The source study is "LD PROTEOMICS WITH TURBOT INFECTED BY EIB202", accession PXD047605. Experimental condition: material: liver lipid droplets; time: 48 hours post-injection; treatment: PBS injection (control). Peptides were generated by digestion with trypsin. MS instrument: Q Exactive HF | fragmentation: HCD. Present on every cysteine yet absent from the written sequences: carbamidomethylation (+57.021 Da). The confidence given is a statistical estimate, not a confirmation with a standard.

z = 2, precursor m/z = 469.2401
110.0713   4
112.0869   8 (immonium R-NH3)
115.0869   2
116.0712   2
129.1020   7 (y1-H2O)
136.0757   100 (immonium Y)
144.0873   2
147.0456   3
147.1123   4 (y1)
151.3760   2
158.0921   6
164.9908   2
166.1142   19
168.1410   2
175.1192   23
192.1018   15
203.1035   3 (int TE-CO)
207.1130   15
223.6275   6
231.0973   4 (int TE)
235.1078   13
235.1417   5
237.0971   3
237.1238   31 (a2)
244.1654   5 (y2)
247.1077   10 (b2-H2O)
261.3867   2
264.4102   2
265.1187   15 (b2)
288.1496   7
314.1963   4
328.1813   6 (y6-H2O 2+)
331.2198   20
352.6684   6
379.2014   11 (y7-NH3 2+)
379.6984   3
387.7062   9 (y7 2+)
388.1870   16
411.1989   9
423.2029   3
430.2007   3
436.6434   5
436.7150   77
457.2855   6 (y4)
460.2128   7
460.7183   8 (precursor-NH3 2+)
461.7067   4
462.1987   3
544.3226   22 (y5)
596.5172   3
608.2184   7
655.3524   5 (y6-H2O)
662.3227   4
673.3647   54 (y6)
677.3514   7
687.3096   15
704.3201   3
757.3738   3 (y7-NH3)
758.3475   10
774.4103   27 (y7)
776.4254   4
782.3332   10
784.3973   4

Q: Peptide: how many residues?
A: A total of 8 residues.

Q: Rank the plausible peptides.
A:
1. YTESGRPK, probability 0.99

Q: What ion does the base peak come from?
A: The signal at m/z 136.0757 is annotated immonium Y: the immonium ion of tyrosine.